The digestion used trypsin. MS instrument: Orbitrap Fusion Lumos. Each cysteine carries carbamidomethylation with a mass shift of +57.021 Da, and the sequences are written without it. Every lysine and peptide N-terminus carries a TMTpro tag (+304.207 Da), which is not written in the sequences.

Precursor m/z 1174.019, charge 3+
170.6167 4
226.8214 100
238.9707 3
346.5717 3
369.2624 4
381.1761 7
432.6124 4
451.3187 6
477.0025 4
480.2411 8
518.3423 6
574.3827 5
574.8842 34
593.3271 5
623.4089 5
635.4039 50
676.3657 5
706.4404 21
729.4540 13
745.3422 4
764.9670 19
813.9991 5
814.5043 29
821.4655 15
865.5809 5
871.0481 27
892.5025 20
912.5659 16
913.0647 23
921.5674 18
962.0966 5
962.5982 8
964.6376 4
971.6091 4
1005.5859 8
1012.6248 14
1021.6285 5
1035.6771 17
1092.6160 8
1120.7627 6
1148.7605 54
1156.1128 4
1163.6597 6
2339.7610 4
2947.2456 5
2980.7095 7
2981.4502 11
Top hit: QKVALPPDAVLTVTLSDASLADAPSK
Estimated probability: 99%
PTMs: only the fixed ones
Elemental formula: C139[13C]21H270N32[15N]6O48
Calculated monoisotopic mass: 3519.0381 Da
Matched intensity: 72%
Neutral mass: 3519.035 Da
Residues whose order the peaks leave open: Q1-K2, P7-D8, V13-T14, L15-D17, P24-S25
Peak annotations:
int(PPDA) 381.1761
y1 451.3187
int(PPDAV) 480.2411
b4++ 518.3423
b5++ 574.8842
int(PPDAVL) 593.3271
b6++ 623.4089
y3 635.4039
y4 706.4404
b8++ 729.4540
b9++ 764.9670
b10++ 814.5043
y5 821.4655
b2 865.5809
b11++ 871.0481
y6 892.5025
b12-H2O++ 912.5659
b12-NH3++ 913.0647
b12++ 921.5674
b13-H2O++ 962.0966
b13-NH3++ 962.5982
b3 964.6376
y7 1005.5859
b14-H2O++ 1012.6248
b14++ 1021.6285
b4 1035.6771
y8 1092.6160
a5 1120.7627
b5 1148.7605
y9 1163.6597